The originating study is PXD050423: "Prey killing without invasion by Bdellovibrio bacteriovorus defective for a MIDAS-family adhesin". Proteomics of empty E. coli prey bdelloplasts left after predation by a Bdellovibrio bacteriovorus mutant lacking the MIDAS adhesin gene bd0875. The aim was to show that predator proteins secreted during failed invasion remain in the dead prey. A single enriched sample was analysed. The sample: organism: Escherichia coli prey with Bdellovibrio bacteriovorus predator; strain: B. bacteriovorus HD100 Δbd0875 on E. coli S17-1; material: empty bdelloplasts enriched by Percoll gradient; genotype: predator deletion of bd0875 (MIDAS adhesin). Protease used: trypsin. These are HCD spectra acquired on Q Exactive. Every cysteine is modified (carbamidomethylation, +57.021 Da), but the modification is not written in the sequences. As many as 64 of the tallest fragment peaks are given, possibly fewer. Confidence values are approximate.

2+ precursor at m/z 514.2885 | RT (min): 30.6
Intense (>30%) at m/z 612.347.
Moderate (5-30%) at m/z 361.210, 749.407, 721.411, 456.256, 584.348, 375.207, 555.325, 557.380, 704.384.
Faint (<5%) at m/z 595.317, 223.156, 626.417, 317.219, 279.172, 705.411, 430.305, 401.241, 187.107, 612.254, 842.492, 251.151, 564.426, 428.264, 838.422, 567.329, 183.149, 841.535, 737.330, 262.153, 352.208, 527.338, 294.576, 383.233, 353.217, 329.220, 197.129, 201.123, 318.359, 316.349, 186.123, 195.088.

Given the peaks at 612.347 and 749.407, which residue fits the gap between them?
The two peaks differ by 137.060; this matches histidine (H), residue mass 137.059.

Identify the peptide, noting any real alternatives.
RGIEVGHIF (90%)

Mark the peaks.
ion	m/z
GH internal	195.088
HI-CO internal	223.156
HI internal	251.151
y2	279.172
b7(2+)	375.207
a4	428.264
b4	456.256
b5	555.325
a6	584.348
b6-NH3	595.317
b6	612.347
a7	721.411
b7	749.407

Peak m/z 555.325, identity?
m/z 555.325 = b5; the first 5 residues (RGIEV), charge 1+.

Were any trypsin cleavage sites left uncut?
Yes; the enzyme missed 1, after R1.

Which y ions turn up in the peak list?
y2.

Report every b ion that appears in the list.
b4, b5, b6 and b7.